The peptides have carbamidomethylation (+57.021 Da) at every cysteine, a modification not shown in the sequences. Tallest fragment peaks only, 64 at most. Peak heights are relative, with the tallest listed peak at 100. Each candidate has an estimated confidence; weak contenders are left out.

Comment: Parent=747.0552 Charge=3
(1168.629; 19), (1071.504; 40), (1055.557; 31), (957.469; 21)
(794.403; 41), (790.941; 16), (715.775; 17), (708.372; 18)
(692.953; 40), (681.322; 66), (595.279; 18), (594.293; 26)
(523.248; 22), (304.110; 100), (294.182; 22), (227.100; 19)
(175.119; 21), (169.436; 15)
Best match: FPNRLNLEAINYLSAGGDFK
How sure: 0.90
Elemental formula: C102H155N27O30
Calculated monoisotopic mass: 2238.1433 Da
Precursor error: +0.2 ppm
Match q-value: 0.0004
Protein's organism: Bos taurus
Measured neutral mass: 2238.144 Da
Marked peaks: 294.182 = y2; 523.248 = y5; 594.293 = y6; 681.322 = y7; 794.403 = y8; 957.469 = y9; 1055.557 = b9; 1071.504 = y10; 1168.629 = b10

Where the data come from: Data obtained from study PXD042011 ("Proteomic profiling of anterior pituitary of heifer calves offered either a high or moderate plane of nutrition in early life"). The origin of the sample is Bos taurus. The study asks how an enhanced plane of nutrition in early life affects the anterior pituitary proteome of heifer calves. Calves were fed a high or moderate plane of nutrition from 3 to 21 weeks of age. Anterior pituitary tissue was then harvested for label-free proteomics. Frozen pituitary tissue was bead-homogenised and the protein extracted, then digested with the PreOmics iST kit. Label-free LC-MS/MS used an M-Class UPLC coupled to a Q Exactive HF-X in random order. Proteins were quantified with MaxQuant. Sample details: material: anterior pituitary; time: 21 weeks of age. The protease here was trypsin. The experiment used HCD for fragmentation.